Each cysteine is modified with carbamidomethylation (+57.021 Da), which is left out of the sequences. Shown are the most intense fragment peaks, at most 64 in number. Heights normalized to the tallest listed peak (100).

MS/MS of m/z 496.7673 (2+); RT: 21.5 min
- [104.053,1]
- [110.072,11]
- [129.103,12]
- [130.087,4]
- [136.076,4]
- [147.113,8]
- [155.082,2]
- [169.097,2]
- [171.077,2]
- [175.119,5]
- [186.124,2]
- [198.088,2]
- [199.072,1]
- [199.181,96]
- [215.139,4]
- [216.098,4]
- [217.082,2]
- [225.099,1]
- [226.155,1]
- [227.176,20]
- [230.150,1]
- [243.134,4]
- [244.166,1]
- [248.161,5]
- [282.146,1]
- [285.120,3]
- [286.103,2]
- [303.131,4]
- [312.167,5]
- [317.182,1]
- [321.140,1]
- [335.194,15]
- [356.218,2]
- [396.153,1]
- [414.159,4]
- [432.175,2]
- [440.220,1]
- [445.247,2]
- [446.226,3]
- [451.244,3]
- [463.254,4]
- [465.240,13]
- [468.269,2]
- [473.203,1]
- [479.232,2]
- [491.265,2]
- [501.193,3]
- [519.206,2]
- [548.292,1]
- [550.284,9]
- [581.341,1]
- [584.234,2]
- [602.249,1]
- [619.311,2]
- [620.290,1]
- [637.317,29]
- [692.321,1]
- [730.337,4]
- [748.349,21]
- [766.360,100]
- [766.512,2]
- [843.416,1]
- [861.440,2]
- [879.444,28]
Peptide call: IIESSQSTK
Posterior probability: 0.99
Modifications: none; Chemical formula: C41H73N11O17; Theoretical neutral mass: 991.5186 Da; Intensity explained: 81%; Bond coverage: 8 of 8; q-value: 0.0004; Observed mass: 991.520 Da; Order taken from the database: none
Peak annotations:
147.11 → y1
248.16 → y2
335.19 → y3
463.25 → y4
550.28 → y5
637.32 → y6
766.36 → y7
879.44 → y8
227.18 → b2
356.22 → b3
129.10 → y1-H2O
130.09 → y1-NH3
230.15 → y2-H2O
317.18 → y3-H2O
446.23 → y4-NH3
619.31 → y6-H2O
620.29 → y6-NH3
748.35 → y7-H2O
861.44 → y8-H2O
199.18 → a2
198.09 → SQ-H2O internal
199.07 → ES-H2O internal
215.14 → IE-CO internal
216.10 → SQ internal
217.08 → ES internal
243.13 → IE internal
285.12 → SSQ-H2O internal
303.13 → SSQ internal
432.18 → ESSQ internal

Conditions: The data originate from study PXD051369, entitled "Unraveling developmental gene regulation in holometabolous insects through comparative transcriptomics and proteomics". Derived from Bombyx mori. Conditions of this sample: material: whole animal; time: pupa, day 3 post-pupation; stage: pupa. Cleavage enzyme: trypsin. Fragmentation by HCD; spectra measured on Orbitrap Exploris 480.